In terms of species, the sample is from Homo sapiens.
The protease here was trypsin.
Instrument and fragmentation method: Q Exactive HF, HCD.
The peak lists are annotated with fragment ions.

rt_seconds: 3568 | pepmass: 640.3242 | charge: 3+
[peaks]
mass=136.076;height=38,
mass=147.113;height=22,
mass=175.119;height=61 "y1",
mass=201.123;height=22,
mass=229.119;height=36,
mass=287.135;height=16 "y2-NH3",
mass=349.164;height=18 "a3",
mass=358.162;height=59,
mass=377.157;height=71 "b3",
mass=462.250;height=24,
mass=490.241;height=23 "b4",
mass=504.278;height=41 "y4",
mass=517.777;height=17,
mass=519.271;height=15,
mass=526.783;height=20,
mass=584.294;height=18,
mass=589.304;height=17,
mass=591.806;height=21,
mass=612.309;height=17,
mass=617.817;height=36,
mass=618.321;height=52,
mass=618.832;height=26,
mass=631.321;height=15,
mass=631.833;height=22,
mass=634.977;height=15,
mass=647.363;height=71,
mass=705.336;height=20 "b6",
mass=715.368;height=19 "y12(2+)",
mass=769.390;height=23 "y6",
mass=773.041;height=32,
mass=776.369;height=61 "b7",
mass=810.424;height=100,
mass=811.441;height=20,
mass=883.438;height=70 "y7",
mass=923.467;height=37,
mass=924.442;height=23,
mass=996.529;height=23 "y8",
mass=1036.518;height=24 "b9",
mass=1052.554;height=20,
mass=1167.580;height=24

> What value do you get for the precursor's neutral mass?
The value is 1917.951 Da, the product of (m/z − 1.00728) and 3.

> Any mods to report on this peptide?
Yes, cyclisation to pyroglutamate on the N-terminus.

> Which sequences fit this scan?
(-17.03)-QQHLSQAFINQHTVER
ID confidence: firm

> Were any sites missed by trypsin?
No, none.

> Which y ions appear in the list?
y1, y4, y6, y7, y8 and y12.